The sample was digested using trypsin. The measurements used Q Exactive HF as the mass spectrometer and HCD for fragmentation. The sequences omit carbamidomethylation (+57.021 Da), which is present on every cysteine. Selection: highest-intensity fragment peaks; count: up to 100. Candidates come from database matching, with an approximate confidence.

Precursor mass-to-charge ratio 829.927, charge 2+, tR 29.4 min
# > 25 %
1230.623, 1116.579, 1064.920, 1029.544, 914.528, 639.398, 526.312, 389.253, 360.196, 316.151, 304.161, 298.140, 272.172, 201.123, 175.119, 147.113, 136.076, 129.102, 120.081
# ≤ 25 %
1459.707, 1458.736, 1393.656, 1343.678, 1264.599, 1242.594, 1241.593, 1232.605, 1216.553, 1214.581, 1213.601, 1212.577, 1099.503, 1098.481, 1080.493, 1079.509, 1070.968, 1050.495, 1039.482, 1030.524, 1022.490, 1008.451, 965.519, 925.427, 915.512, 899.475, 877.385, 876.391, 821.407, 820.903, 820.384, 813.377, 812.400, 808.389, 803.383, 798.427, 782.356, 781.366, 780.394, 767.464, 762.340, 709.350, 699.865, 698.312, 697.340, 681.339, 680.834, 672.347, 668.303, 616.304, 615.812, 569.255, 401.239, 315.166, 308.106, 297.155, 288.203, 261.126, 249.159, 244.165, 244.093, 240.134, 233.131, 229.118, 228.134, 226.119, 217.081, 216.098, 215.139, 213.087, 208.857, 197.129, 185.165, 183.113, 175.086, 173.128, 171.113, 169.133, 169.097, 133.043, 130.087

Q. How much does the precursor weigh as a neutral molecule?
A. By the relation M = (m/z − 1.00728) × 2, M is 1657.839 Da.

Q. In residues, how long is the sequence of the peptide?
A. Its length is 14 residues.

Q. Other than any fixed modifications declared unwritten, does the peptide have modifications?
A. No, nothing to report.

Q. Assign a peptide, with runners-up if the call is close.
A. VTDINSDFQLHTIR
Est. probability: 99%

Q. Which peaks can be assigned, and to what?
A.
y1: 175.119
y2: 288.203
y3: 389.253
y4: 526.312
y5: 639.398
y6: 767.464
y7: 914.528
y8: 1029.544
y9: 1116.579
y10: 1230.623
y10^2: 615.812
y11^2: 672.347
y12: 1458.736
y13^2: 780.394
b2: 201.123
b3: 316.151
y10-17: 1213.601
b2-18: 183.113
b3-18: 298.140
a2: 173.128
p-17^2: 821.407
INS-18 internal: 297.155
INS internal: 315.166
Imm-F: 120.081

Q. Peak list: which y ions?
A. y1, y2, y3, y4, y5, y6, y7, y8, y9, y10, y11, y12 and y13.